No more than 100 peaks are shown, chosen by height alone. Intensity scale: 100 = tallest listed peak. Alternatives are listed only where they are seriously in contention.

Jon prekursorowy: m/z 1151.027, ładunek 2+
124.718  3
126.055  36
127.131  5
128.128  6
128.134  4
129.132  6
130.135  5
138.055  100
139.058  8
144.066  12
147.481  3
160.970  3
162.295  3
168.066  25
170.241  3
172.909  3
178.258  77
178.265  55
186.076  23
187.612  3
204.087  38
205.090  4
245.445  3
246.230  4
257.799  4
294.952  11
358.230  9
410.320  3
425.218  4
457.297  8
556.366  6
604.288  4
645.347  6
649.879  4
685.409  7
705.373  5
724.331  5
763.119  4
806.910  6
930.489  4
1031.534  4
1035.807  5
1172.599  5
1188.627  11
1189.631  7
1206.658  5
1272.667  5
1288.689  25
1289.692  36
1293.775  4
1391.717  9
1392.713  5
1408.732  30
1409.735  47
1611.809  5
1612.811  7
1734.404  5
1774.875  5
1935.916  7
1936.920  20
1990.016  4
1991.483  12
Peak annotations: 358.230 b1, 457.297 b2, 556.366 b3, 685.409 b4, 930.489 b6, 1031.534 b7, 138.055 oxonium HexNAc fragment, 144.066 oxonium HexNAc fragment, 168.066 oxonium HexNAc-2H2O, 186.076 oxonium HexNAc-H2O, 204.087 oxonium HexNAc, 1408.732 Y1, 1611.809 Y2, 1935.916 Y4, 127.131 tag reporter, 128.128 tag reporter, 128.134 tag reporter, 129.132 tag reporter, 130.135 tag reporter, 139.058 oxonium HexNAc fragment iso1, 205.090 oxonium HexNAc iso1, 1409.735 Y1 iso1, 1612.811 Y2 iso1
Suggested sequence: (tmt)-QVVEN(HexNAc3Hex3)MTR (prob. 0.90)
Mods: a TMT 6/10/11-plex tag on the N-terminus and an N-glycan of composition HexNAc3Hex3 on N5
Theoretical neutral mass: 2300.0403 Da
Backbone bonds with an ion: 6 of 7
Order not fixed by the main ion series: N5-M6

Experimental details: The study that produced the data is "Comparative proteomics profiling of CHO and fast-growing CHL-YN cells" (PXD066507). The biological material was derived from Cricetulus griseus. Experimental condition: tmt channels: CHO-K1-IgG cells, CHL-YN-IgG cells, lung tissue (triplicates); fraction: 23. Proteolysis was carried out with trypsin. Run on Orbitrap Fusion Lumos, fragmented with HCD.